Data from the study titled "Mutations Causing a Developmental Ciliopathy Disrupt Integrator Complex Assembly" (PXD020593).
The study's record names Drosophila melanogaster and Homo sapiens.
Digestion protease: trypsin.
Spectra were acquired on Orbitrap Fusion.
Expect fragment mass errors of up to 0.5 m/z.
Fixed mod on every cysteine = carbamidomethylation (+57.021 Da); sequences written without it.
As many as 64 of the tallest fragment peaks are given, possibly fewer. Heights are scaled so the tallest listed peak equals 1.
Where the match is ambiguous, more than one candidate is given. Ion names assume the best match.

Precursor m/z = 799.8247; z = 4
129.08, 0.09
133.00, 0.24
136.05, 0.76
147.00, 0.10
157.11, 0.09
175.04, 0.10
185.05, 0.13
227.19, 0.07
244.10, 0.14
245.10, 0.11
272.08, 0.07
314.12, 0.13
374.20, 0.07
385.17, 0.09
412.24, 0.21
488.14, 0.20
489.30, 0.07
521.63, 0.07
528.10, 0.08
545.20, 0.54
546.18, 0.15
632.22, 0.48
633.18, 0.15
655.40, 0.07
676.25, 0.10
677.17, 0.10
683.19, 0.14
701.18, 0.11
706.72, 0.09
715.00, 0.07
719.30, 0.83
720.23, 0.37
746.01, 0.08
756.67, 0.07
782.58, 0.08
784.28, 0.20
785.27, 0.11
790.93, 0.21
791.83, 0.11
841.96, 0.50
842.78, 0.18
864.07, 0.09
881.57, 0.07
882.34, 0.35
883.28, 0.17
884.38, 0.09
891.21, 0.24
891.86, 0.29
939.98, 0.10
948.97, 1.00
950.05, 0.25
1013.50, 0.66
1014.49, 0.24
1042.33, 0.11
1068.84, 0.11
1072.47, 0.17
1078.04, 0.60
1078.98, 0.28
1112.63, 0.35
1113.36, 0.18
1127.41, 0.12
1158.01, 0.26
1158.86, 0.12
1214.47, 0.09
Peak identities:
* 129.08 = a1
* 136.05 = immonium Y
* 157.11 = y1-H2O
* 175.04 = y1
* 314.12 = b5^2
* 374.20 = y4
* 488.14 = y6
* 489.30 = y6+i
* 521.63 = y11^2
* 528.10 = y7-NH3
* 545.20 = y7
* 546.18 = y7+i
* 632.22 = y8
* 633.18 = y8+i
* 676.25 = b12^2 or b18^3
* 701.18 = y9-H2O
* 719.30 = y9
* 720.23 = y9+i
* 784.28 = b14^2
* 841.96 = b15^2
* 882.34 = y10
* 883.28 = y10+i
* 891.86 = b16^2
* 939.98 = b17-H2O^2
* 948.97 = b17^2
* 1013.50 = b18^2
* 1042.33 = y11
* 1068.84 = b19-H2O^2
* 1078.04 = b19^2
* 1158.01 = b20^2
* 1214.47 = b11
Proposed peptides:
1. RYYGSGGEQSEHSEDVDEECYSSGGGGAAR - confident
Elemental formula: C128H186N40O55S | Share of listed intensity explained: 65% | Bond coverage: 15 of 29 | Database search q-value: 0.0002 | Precursor neutral mass: 3195.270 Da | Order not fixed by the main ion series: R1-S5, G6-E11, H12-E14, G27-A29